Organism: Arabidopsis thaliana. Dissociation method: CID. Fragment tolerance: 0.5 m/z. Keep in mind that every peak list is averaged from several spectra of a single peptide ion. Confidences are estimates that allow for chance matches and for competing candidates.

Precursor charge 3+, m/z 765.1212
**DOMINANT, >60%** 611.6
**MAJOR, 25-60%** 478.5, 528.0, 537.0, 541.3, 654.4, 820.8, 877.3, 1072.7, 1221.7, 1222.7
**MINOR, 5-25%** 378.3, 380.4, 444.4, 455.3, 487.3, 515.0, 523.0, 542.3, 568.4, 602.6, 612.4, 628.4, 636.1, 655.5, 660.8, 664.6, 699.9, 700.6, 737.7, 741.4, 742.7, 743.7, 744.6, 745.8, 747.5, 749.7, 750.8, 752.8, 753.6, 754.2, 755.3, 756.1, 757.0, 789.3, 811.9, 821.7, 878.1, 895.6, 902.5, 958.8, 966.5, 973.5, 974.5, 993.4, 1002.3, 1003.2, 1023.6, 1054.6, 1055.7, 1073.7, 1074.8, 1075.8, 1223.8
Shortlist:
1) (+144.10)-NK(+144.10)IDITVPTGAQIIYSK(+144.10) (near certain, 99%)
PTMs: an iTRAQ 4-plex tag on the N-terminus, an iTRAQ 4-plex tag on K2 and an iTRAQ 4-plex tag on K17; Molecular formula: C96[13C]9H177N24[15N]3O29; Explained intensity: 65%; Bond coverage: 10 of 16; Order taken from the database: N1-D4, I5-T6, P8-T9, Q12-I13
Ions assigned:
- 378.3: y2
- 541.3: y3
- 654.4: y4
- 895.6: y6
- 966.5: y7
- 1023.6: y8
- 1221.7: y10
- 611.6: y10++
- 660.8: y11++
- 380.4: b4++
- 973.5: b6
- 487.3: b6++
- 1072.7: b7
- 537.0: b7++
- 636.1: b9++
- 664.6: b10++
- 699.9: b11++
- 820.8: b13++
- 877.3: b14++
- 958.8: b15++
- 1002.3: b16++
- 602.6: y10-H2O++
- 741.4: b4-H2O
- 1054.6: b7-H2O
- 542.3: y3 isotope
- 655.5: y4 isotope
- 974.5: b6 isotope
- 1073.7: b7 isotope
- 1222.7: y10 isotope